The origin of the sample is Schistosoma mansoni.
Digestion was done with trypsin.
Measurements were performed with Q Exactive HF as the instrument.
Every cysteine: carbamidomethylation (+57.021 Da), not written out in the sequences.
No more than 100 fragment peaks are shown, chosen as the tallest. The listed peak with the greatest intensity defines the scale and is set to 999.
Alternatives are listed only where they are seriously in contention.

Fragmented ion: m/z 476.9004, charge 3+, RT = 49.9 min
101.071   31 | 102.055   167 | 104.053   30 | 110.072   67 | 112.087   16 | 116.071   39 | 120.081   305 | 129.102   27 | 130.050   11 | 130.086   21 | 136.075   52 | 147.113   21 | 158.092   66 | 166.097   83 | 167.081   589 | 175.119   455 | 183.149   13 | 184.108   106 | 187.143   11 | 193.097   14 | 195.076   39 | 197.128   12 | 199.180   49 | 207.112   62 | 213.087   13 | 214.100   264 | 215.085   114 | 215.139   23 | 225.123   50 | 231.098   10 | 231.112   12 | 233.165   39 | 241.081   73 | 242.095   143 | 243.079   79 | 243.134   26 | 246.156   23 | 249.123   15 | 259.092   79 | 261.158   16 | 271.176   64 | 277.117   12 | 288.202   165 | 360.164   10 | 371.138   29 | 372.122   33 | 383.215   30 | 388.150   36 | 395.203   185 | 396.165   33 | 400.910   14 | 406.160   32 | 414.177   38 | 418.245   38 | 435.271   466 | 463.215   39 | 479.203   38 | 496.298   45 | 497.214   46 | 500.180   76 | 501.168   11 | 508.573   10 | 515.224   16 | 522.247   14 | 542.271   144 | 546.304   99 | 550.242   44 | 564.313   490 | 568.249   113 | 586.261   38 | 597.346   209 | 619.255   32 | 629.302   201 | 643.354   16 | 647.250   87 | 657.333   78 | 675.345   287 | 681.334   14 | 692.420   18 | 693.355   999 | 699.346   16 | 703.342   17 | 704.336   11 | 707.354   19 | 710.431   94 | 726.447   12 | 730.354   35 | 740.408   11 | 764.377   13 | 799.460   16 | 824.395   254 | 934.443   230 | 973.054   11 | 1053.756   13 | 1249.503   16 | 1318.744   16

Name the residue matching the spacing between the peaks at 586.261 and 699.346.
A difference of 113.085 is observed; it matches leucine or isoleucine (L/I), residue mass 113.084.

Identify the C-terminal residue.
R, arginine.

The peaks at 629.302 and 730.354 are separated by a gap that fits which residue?
The step is 101.052; threonine (T) has residue mass 101.048 and matches it.

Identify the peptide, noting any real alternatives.
EFHTALTSFGYR, near certain, 99%

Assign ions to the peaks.
102.06 (a(1)); 110.07 (imm. H); 112.09 (imm. R-17); 120.08 (imm. F); 136.08 (imm. Y); 158.09 (y(1)-17); 175.12 (y(1)); 249.12 (a(2)); 277.12 (b(2)); 395.20 (y(3)); 396.17 (b(3)-18); 414.18 (b(3)); 497.21 (b(4)-18); 515.22 (b(4)); 542.27 (y(4)); 568.25 (b(5)-18); 586.26 (b(5)); 629.30 (y(5)); 681.33 (b(6)-18); 699.35 (b(6)); 730.35 (y(6))

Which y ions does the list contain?
y1, y3, y4, y5 and y6.

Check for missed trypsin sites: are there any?
There are none.